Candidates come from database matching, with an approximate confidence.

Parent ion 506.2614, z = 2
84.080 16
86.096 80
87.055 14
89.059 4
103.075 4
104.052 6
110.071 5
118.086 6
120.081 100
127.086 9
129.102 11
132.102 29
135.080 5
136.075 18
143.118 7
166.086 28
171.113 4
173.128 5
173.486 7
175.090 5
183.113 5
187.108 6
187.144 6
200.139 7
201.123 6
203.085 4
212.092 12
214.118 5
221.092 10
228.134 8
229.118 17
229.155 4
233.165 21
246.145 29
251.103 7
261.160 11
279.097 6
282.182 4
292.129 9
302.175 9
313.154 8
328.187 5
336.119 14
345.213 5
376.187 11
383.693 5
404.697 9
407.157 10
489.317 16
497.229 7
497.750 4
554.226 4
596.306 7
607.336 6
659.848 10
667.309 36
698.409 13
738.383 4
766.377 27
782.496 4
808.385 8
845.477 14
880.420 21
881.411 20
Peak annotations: 132.102 is y1 | 246.145 is y2 | 345.213 is y3 | 261.160 is b2 | 376.187 is b3 | 667.309 is b6 | 766.377 is b7 | 880.420 is b8 | 228.134 is y2-H2O | 229.118 is y2-NH3 | 328.187 is y3-NH3 | 233.165 is a2 | 738.383 is a7 | 497.750 is p-NH3²⁺ | 143.118 is int. AV-CO | 171.113 is int. AV | 214.118 is int. VN | 221.092 is int. YG | 251.103 is int. DY-CO | 279.097 is int. DY | 292.129 is int. YGA | 336.119 is int. DYG | 407.157 is int. DYGA | 86.096 is imm(L/I) | 87.055 is imm(N) | 120.081 is imm(F) | 136.075 is imm(Y)
Suggested sequence: FLDYGAVNL, 0.95 or FINEYVNL, 0.05
Different peptides fit this precursor.
Modifications: none
Elemental formula: C48H70N10O14
Calculated mass: 1010.5073 Da
Precursor error: +0.9 ppm
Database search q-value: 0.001
Protein: Membrane progestin receptor gamma (PAQR5, Q9NXK6)
Residues: 117-125
Neutral mass: 1010.508 Da

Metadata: Derived from Homo sapiens. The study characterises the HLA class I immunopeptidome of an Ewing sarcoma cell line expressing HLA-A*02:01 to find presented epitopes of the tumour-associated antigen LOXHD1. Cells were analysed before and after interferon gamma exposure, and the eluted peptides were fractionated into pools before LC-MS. Recorded for this sample: run type: fraction series; strain: SK-N-MC expressing HLA-A*02:01; material: cells; health: Ewing sarcoma; treatment: interferon gamma; dose: 100 IU/mL; time: 24 h; extract: HLA class I peptides (bb7.2 immunoprecipitation); fraction: 6. Digestion protocol: none (no protease). Acquired on Orbitrap Fusion with HCD.